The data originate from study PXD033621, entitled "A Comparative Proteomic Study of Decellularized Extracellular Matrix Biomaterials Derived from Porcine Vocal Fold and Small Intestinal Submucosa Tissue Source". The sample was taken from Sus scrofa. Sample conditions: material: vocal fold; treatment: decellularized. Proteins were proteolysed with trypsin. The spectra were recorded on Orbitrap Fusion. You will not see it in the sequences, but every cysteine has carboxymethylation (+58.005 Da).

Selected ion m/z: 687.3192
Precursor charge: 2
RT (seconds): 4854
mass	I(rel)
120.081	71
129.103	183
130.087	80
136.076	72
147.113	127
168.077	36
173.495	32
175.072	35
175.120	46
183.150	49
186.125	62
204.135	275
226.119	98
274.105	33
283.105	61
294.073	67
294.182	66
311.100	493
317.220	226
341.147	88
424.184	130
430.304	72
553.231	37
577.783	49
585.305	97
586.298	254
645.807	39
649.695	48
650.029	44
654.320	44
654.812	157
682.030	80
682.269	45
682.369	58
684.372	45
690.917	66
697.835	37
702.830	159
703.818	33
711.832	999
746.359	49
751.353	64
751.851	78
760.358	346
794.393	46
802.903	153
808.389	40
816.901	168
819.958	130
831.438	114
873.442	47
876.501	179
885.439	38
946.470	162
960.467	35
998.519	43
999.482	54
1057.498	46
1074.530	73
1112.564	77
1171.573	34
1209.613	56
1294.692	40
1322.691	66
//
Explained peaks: {"120.08": "imm(F)", "129.10": "y1-H2O+", "130.09": "y1-NH3+", "136.08": "imm(Y)", "147.11": "y1+", "175.07": "a2+", "294.18": "y2+", "577.78": "y9-NH3++", "585.31": "y4+", "586.30": "y9++", "684.37": "y5+", "831.44": "y6+", "946.47": "y7+", "1057.50": "y8-NH3+", "1074.53": "y8+", "1171.57": "y9+"}
Suggested sequence: DSPQDFVYQFK
Confidence: 99%
Chemical formula: C64H88N14O20 | Matched intensity: 22% | Cleavages seen: 8 of 10 | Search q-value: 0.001 | Neutral mass: 1372.624 Da | Stretches of unproven order: D1-S2, Y8-Q9